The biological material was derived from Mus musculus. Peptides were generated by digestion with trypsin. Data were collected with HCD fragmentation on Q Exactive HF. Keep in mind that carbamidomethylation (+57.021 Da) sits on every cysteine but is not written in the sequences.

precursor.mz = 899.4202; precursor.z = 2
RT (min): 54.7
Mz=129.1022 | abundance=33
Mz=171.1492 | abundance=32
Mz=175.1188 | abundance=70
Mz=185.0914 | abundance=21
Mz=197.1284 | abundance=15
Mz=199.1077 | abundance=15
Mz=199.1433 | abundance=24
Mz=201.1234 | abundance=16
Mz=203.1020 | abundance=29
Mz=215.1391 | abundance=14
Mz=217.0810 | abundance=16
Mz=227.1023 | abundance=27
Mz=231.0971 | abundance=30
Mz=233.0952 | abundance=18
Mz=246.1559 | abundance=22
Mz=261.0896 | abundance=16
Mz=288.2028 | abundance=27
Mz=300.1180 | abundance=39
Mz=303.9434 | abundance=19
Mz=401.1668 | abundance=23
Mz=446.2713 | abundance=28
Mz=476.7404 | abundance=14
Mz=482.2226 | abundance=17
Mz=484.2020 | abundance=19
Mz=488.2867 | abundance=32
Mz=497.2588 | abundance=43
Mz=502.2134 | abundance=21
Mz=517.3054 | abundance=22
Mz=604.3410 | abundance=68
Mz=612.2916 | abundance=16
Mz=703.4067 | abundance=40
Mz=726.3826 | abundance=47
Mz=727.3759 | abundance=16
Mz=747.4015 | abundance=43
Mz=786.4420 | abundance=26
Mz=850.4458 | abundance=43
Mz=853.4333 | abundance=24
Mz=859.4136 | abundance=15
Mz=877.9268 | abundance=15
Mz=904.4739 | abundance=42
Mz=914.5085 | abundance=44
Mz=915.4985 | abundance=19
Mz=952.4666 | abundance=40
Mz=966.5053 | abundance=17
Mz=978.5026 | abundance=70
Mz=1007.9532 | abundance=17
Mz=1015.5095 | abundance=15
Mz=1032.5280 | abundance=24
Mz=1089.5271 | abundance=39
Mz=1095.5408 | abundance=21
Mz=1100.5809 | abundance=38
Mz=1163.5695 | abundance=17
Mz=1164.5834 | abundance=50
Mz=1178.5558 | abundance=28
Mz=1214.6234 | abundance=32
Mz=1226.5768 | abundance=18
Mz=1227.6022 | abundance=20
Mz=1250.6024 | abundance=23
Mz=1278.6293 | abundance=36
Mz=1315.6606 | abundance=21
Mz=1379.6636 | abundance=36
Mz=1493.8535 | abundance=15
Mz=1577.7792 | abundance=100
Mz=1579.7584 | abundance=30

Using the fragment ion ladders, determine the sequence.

In neutral form, the 2+ precursor at m/z 899.4202 has a mass of 1796.826 Da.

The y series is read from the C-terminus and starts from water plus a proton (19.018):
y1 175.1188: +156.1010 = R
y2 246.1559: +71.0371 = A
y4 446.2713: +200.1154 = a gap that fits L/I + S, or T + V (order open)
y5 517.3054: +71.0341 = A
y6 604.3410: +87.0356 = S
y7 703.4067: +99.0657 = V
y8 850.4458: +147.0391 = M(+15.99)
y9 978.5026: +128.0568 = Q
y10 1164.5834: +186.0808 = W
y11 1278.6293: +114.0459 = N
y12 1379.6636: +101.0343 = T
Intact peptide (MH+) less the final y ion: 418.17 = an unassigned stretch

That gives [gap 418.17]TNWQM(+15.99)VSA[gap 200.1154]AR; these steps do not settle the rest.

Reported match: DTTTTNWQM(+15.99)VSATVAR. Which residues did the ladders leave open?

- DTTT: calculated 418.170, observed 418.17
- TV: calculated 200.116, observed 200.1154
Peptide mass: 1796.836 Da (calculated).

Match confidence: fairly high, 90%
What each peak is: 175.12 -> y(1)+; 217.08 -> b(2)+; 246.16 -> y(2)+; 300.12 -> b(3)-H2O+; 401.17 -> b(4)-H2O+; 446.27 -> y(4)+; 502.21 -> b(5)-H2O+; 517.31 -> y(5)+; 604.34 -> y(6)+; 703.41 -> y(7)+; 786.44 -> y(8)-CH4SO+; 850.45 -> y(8)+; 914.51 -> y(9)-CH4SO+; 978.50 -> y(9)+; 1100.58 -> y(10)-CH4SO+; 1164.58 -> y(10)+; 1214.62 -> y(11)-CH4SO+; 1278.63 -> y(11)+; 1379.66 -> y(12)+